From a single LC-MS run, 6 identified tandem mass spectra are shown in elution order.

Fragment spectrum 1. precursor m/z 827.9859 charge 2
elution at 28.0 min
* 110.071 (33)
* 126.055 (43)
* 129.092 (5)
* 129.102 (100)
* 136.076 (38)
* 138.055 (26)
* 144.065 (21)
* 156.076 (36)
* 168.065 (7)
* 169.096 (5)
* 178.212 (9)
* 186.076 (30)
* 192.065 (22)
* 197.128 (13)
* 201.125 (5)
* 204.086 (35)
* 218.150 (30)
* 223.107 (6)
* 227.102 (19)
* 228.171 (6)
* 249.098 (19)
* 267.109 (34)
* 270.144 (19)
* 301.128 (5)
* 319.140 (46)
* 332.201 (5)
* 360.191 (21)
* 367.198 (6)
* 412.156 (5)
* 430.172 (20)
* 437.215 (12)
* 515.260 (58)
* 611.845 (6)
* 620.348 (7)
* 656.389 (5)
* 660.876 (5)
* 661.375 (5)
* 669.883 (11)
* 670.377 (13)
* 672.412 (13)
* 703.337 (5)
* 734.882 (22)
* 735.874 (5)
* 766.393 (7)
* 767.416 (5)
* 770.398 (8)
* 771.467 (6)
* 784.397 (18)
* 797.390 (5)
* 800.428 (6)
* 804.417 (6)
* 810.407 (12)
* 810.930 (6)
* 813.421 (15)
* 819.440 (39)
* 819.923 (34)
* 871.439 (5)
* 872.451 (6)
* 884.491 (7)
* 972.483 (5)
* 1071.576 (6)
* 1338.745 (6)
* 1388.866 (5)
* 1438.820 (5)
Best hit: EHYKKVVGIANVVKA
Certainty: 0.90
Explained peaks:
imm H: 110.071
imm Y: 136.076
y2-NH3+: 201.125
y2+: 218.150
b2-H2O+: 249.098
b2+: 267.109
b3-H2O+: 412.156
b3+: 430.172
b11-NH3++: 611.845
b11++: 620.348
b12-H2O++: 660.876
b12-NH3++: 661.375
b12++: 669.883
b6-H2O+: 767.416
y8+: 771.467
b7+: 884.491
b12+: 1338.745
y13+: 1388.866

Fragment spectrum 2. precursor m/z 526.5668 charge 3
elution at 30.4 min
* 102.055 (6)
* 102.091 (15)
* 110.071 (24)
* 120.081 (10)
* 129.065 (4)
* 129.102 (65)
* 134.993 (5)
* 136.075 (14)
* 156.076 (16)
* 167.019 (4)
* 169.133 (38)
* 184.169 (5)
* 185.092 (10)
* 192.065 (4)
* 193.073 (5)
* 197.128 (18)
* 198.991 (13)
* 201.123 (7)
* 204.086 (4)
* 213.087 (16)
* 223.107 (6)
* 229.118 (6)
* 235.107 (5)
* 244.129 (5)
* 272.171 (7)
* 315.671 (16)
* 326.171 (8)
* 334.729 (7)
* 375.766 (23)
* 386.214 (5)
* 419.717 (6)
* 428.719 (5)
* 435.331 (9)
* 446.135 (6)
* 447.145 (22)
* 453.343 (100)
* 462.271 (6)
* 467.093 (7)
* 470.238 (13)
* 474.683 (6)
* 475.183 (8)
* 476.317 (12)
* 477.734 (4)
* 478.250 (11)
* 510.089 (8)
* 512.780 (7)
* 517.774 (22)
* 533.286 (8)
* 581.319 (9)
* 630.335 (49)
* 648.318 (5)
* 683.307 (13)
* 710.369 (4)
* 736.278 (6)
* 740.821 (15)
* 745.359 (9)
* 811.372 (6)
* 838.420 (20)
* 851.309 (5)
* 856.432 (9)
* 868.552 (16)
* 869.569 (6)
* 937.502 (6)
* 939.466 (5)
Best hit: PDFDDDKDPFNPR
Certainty: 0.99
Explained peaks:
imm F: 120.081
a2+: 185.092
b2+: 213.087
y2+: 272.171
y5++: 315.671
y3+: 386.214
y7-NH3++: 428.719
b8++: 474.683
b4+: 475.183
y4+: 533.286
y5+: 630.335
y11++: 683.307
y12++: 740.821
y6+: 745.359
y7-NH3+: 856.432

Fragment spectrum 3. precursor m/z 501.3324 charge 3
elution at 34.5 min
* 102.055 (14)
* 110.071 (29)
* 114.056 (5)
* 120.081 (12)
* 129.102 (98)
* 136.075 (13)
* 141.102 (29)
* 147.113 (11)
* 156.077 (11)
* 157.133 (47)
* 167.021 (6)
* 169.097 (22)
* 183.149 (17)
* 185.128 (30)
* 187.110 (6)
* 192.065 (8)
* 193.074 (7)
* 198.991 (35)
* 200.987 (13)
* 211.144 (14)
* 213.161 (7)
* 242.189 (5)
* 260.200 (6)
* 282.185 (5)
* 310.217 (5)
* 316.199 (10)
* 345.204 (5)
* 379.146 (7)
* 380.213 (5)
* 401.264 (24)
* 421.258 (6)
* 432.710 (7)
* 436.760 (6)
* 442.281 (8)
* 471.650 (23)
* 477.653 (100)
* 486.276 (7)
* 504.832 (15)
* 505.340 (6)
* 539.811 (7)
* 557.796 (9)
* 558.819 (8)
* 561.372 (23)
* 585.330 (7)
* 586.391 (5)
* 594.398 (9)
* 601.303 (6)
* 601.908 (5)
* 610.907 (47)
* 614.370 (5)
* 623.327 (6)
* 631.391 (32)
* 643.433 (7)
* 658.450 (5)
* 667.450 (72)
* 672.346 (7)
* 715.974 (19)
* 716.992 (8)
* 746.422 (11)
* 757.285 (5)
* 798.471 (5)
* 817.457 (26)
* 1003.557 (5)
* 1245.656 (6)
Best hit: APLVIHEIKKIIK
Certainty: 0.99
Explained peaks:
imm E: 102.055
imm H: 110.071
y1-H2O+: 129.102
a2+: 141.102
y1+: 147.113
b2+: 169.097
y2+: 260.200
b6++: 316.199
y12+++: 477.653
y8++: 504.832
y9++: 561.372
y10-H2O++: 601.908
y10++: 610.907
b6+: 631.391
y11-H2O++: 658.450
y11++: 667.450
y12++: 715.974

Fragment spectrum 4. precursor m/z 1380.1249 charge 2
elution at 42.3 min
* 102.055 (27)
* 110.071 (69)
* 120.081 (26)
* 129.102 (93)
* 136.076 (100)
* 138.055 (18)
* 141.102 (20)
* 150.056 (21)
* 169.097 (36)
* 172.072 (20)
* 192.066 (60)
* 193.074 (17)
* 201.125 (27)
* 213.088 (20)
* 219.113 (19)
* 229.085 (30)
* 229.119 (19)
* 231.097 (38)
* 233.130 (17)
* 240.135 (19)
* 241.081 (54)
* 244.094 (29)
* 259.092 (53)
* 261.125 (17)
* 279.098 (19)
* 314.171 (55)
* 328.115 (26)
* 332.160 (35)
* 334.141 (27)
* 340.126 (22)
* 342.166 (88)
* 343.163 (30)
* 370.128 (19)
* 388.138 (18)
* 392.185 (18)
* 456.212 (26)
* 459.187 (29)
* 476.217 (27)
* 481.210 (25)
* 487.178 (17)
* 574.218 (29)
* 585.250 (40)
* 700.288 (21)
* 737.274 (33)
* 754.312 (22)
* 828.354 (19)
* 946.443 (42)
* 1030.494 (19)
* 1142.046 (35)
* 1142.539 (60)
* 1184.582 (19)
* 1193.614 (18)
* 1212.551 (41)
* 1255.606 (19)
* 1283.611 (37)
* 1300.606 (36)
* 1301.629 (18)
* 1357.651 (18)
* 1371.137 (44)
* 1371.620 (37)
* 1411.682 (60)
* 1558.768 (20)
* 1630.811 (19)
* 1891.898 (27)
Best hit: [+42.0106]-ADLNEDQVERAKFAFDIYDTEGNG
Certainty: 0.90
Explained peaks:
imm E: 102.055
imm F: 120.081
imm Y: 136.076
y2-H2O+: 172.072
int(DL-CO): 201.125
int(TE-H2O): 213.088
int(FA): 219.113
b2+: 229.085
int(DL): 229.119
int(TE): 231.097
int(NE): 244.094
int(YD): 279.098
a3+: 314.171
int(AFD): 334.141
b3+: 342.166
int(DLN): 343.163
int(DIY): 392.185
b4+: 456.212
y5-H2O+: 459.187
int(FAFD): 481.210
int(NEDQ): 487.178
y6-H2O+: 574.218
b5+: 585.250
b6+: 700.288
y7-H2O+: 737.274
b7+: 828.354
b16++: 946.443
y18++: 1030.494
b19++: 1142.046
b19++ M+1: 1142.539
b10+: 1212.551
a11+: 1255.606
b11+: 1283.611
parent-H2O++: 1371.137
parent-NH3++: 1371.620
b12+: 1411.682
b13+: 1558.768
b16+: 1891.898

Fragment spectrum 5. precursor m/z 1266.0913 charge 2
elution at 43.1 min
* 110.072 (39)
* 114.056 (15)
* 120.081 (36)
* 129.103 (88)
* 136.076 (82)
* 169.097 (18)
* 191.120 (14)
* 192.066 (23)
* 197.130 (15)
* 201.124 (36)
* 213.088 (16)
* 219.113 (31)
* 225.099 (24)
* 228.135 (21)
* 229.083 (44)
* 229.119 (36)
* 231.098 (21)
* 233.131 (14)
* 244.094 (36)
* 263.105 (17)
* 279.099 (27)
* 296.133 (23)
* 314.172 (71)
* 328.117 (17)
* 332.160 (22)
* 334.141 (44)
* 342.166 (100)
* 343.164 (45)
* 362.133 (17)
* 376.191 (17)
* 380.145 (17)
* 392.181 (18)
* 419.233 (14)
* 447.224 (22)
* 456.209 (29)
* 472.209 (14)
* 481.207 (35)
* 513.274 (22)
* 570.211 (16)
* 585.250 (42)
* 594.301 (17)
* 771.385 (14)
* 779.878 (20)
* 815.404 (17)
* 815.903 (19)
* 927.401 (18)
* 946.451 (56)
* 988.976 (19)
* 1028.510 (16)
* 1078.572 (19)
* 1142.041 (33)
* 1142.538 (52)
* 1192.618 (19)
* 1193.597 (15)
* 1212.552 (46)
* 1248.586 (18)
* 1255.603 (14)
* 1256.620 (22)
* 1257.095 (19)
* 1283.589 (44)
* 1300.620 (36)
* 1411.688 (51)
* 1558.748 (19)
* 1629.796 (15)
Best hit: [+42.0106]-ADLNEDQVERAKFAFDIYDTE
Certainty: 0.90
Explained peaks:
b1+: 114.056
imm F: 120.081
imm Y: 136.076
int(FA-CO): 191.120
int(DL-CO): 201.124
int(FA): 219.113
int(LN): 228.135
b2+: 229.083
int(DL): 229.119
y2-H2O+: 231.098
int(NE): 244.094
int(FD): 263.105
int(YD): 279.099
a3+: 314.172
int(AFD): 334.141
b3+: 342.166
int(DLN): 343.164
int(YDT-H2O): 362.133
int(YDT): 380.145
int(DIY): 392.181
int(AFDI): 447.224
b4+: 456.209
int(DLNE): 472.209
int(FAFD): 481.207
b5+: 585.250
b13++: 779.878
b14++: 815.404
b14++ M+1: 815.903
b8+: 927.401
b16++: 946.451
b19++: 1142.041
b19++ M+1: 1142.538
b10+: 1212.552
y10+: 1248.586
parent-H2O++: 1257.095
b11+: 1283.589
b12+: 1411.688
b13+: 1558.748
b14+: 1629.796

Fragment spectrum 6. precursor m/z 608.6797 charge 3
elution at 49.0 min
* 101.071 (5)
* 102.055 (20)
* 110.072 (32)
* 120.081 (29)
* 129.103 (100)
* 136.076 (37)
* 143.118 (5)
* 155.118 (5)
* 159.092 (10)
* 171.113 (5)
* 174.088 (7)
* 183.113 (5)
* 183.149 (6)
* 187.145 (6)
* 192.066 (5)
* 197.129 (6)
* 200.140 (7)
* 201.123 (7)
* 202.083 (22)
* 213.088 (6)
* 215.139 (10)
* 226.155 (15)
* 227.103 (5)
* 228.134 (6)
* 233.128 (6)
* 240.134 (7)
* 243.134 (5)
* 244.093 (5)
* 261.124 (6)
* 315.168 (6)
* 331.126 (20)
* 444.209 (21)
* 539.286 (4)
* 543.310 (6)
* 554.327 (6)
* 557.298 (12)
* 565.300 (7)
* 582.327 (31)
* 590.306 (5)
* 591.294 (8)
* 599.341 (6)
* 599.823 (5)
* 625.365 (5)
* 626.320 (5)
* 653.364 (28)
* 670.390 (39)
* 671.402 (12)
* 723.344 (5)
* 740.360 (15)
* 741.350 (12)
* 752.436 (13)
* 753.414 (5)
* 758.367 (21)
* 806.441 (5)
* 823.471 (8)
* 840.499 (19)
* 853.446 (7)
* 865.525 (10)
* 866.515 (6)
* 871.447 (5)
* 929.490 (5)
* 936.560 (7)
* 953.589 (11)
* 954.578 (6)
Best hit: NSEIINSILGLPKLNEA-[-0.9840]
Certainty: 0.99
Explained peaks:
imm E: 102.055
a2+: 174.088
b2+: 202.083
int(INS): 315.168
b3+: 331.126
b4+: 444.209
b5-H2O+: 539.286
b5+: 557.298
int(PKLNE): 582.327
y12-H2O++: 625.365
y6-NH3+: 653.364
y6+: 670.390
b7-H2O+: 740.360
b7-NH3+: 741.350
b7+: 758.367
y8-NH3+: 823.471
y8+: 840.499
b8-H2O+: 853.446
b8+: 871.447
y9-NH3+: 936.560
y9+: 953.589

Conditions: Sample origin: Diaphorina citri. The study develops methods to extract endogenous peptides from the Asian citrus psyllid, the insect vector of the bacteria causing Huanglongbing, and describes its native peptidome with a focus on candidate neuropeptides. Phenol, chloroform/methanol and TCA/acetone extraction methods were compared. Data were acquired on peptides that had not been treated with a protease. MS/MS acquired on Orbitrap Fusion Lumos.